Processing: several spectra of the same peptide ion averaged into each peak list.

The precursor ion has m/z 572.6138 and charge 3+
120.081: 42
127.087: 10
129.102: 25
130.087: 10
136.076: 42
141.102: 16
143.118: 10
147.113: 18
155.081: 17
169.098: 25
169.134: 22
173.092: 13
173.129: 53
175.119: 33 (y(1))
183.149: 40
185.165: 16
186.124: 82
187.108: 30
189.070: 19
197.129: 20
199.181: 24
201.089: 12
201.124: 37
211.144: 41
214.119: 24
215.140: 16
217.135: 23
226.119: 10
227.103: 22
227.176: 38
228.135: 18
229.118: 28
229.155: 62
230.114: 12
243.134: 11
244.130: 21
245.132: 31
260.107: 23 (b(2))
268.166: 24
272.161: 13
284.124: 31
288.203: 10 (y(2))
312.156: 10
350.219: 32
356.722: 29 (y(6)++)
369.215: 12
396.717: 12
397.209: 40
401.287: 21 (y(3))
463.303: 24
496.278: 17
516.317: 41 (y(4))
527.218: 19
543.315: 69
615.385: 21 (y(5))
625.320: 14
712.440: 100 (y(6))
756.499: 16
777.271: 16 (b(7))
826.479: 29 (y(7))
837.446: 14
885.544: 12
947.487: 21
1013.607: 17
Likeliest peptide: MQSDEGEINPVDILR
Certainty: near certain
Lower-ranked matches: none in contention
Modified residues: none; Chemical formula: C71H118N20O27S; Matched intensity: 19%; Cleavages seen: 9 of 14; Species: Escherichia coli

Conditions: The sample originates from Escherichia coli. Precursor fragmentation: HCD.